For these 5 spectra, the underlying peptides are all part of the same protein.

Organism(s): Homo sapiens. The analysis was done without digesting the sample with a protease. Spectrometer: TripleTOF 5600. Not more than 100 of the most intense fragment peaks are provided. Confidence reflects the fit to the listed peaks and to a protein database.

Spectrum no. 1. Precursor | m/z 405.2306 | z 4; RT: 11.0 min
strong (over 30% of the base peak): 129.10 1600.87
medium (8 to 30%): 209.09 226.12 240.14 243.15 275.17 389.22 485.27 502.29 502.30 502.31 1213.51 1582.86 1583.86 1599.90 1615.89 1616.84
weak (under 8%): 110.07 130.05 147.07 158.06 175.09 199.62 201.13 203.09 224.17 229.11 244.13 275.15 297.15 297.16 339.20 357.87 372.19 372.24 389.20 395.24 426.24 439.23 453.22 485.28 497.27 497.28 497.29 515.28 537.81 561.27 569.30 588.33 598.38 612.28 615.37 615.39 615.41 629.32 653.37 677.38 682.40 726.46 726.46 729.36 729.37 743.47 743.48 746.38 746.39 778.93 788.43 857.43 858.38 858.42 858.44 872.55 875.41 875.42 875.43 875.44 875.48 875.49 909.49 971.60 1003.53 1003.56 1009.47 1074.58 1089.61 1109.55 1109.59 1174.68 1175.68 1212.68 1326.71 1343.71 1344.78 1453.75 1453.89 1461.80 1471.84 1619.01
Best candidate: KDKATCVEKILNKQ (secure, 99%)
Assignments: 130.05 is y1-17, 147.07 is y1, 226.12 is b2-18, 244.13 is b2, 275.17 is y2, 372.19 is y3-17, 372.24 is y6^2+, 389.22 is y3, 426.24 is b4-17, 485.27 is y4-17, 497.27 is y13^3+, 502.30 is y4, 537.81 is y9^2+, 588.33 is y10^2+, 598.38 is y5-17, 615.37 is b11^2+, 615.39 is y5, 629.32 is b6-18, 726.46 is y6-17, 729.36 is b7-17, 743.48 is y6, 746.38 is b7, 857.43 is b8-18, 858.42 is b8-17, 872.55 is y7, 875.43 is b8, 971.60 is y8, 1003.53 is b9, 1074.58 is y9, 1175.68 is y10, 1212.68 is b11-17, 1326.71 is b12-17, 1343.71 is b12, 1471.84 is b13

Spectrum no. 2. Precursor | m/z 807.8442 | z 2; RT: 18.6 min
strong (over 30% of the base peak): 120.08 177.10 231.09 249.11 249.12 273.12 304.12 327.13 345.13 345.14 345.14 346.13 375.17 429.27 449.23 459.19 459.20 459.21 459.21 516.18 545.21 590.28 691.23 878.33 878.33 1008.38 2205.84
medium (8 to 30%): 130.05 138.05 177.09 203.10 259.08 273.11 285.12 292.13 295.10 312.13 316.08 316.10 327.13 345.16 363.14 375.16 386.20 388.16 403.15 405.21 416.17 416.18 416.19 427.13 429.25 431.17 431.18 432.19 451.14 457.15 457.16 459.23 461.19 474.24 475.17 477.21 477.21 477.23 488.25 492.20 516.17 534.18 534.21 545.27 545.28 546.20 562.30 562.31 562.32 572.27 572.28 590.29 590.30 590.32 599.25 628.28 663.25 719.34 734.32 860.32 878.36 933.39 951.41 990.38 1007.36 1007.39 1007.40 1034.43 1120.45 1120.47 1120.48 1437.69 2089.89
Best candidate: GFSGGAIECETAENTE (secure, 99%)
Assignments: 130.05 is y1-18, 177.10 is a2, 231.09 is y2-18, 249.11 is y2, 273.12 is SGGA internal, 292.13 is b3, 345.14 is y3-18, 346.13 is y3-17, 363.14 is y3, 388.16 is b5-18, 416.18 is TAEN internal, 431.17 is ETAE internal, 459.20 is b6-18, 475.17 is y4-17, 477.21 is b6, 492.20 is y4, 545.21 is y5-18, 546.20 is y5-17, 562.30 is a7, 572.28 is b7-18, 590.29 is b7, 719.34 is b8, 878.33 is y8-18, 933.39 is b10-18, 951.41 is b10, 1007.36 is y9-18, 1008.38 is y9-18 M+1, 1034.43 is b11-18, 1120.45 is y10-18

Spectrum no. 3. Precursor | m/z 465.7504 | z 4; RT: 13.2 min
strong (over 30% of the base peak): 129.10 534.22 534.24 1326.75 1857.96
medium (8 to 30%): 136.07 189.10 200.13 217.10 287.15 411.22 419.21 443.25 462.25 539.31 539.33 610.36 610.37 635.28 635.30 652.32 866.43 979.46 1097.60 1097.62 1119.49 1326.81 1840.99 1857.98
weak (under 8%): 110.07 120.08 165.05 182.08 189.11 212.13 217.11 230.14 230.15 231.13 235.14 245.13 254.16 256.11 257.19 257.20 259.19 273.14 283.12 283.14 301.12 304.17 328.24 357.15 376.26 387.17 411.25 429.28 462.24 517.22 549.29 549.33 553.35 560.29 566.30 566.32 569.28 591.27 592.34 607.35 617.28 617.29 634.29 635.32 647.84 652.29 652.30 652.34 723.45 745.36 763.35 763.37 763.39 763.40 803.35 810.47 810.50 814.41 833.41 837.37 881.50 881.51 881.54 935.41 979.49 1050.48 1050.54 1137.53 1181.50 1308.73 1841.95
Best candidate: FRDDTKCLASIAKKTY (secure, 99%)
Assignments: 120.08 is a1, 182.08 is y1, 189.11 is CL-28 internal, 217.10 is CL internal, 230.15 is TK internal, 257.19 is KK internal, 283.12 is y2, 287.15 is b2-17, 304.17 is b2, 328.24 is AKK internal, 411.22 is y3, 419.21 is b3, 429.28 is AKKT internal, 517.22 is b4-17, 534.24 is b4, 539.31 is y4, 549.29 is y10^2+, 560.29 is b15^3+, 569.28 is b10^2+, 592.34 is y5-18, 610.36 is y5, 617.28 is b5-18, 617.29 is b11-17^2+, 635.28 is b5, 652.32 is b12-18^2+, 723.45 is y6, 745.36 is b6-18, 763.37 is b6, 810.47 is y7, 881.51 is y8, 979.46 is b8, 1050.48 is b9, 1097.60 is y10, 1119.49 is b10-18, 1137.53 is b10, 1308.73 is y12-18, 1326.75 is y12

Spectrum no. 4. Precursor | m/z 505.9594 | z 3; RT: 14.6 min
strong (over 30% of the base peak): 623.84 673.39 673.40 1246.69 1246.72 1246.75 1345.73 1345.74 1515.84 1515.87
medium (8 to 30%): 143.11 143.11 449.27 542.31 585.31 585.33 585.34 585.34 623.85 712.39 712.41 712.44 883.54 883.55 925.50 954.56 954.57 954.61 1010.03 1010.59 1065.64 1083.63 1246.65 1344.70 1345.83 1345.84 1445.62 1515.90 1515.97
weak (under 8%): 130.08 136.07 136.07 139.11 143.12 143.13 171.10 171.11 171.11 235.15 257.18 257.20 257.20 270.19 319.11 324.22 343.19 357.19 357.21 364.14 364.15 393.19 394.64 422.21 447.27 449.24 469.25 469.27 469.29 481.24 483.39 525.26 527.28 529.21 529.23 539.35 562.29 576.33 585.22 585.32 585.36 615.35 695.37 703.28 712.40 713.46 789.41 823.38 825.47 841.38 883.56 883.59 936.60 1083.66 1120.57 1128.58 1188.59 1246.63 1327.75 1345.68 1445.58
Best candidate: GLVYEAGLKPNNLK (secure, 99%)
Assignments: 130.08 is y1-17, 136.07 is imm(Y), 143.12 is a2, 171.11 is b2, 270.19 is b3, 357.21 is y6^2+, 364.15 is YEA internal, 469.27 is y9-17^2+, 542.31 is y10^2+, 562.29 is b5, 585.34 is y5, 623.84 is y11^2+, 673.39 is y12^2+, 883.54 is y8, 954.57 is y9, 1010.59 is b10-18, 1065.64 is y10-18, 1083.63 is y10, 1246.69 is y11, 1327.75 is y12-18, 1345.74 is y12, 1515.84 is p

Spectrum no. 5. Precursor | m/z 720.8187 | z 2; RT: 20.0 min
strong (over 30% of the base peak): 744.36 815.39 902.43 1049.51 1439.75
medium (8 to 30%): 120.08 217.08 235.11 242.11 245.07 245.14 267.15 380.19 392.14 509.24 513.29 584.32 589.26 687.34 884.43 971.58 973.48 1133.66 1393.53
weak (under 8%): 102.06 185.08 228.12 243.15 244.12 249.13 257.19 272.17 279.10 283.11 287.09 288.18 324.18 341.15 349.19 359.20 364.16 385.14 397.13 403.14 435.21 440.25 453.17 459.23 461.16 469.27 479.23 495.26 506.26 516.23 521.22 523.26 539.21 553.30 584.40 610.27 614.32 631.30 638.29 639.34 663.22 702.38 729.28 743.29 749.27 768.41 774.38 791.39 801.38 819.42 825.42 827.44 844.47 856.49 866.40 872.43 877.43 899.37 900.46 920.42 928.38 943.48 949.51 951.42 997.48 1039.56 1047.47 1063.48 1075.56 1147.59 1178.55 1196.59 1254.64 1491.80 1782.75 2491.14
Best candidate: DEFFSAGCAPGSPR (secure, 99%)
Assignments: 217.08 is a2, 235.11 is FS internal, 242.11 is PGS internal, 245.07 is b2, 272.17 is y2, 359.20 is y3, 364.16 is a3, 392.14 is b3, 495.26 is y5-18, 513.29 is y5, 516.23 is y11-18^2+, 521.22 is b4-18, 539.21 is b4, 584.32 is y6, 687.34 is y7, 744.36 is y8, 815.39 is y9, 884.43 is y10-18, 902.43 is y10, 928.38 is b9, 1049.51 is y11, 1178.55 is y12-18, 1196.59 is y12

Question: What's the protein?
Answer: Serotransferrin (TF, Q29443, Bos taurus).

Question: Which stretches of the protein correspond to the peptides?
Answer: GLVYEAGLKPNNLK (83-96), GFSGGAIECETAENTE (382-397), DEFFSAGCAPGSPR (500-513), KDKATCVEKILNKQ (617-630), FRDDTKCLASIAKKTY (657-672).

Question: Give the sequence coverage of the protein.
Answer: 11%, that is 74 of 704 residues.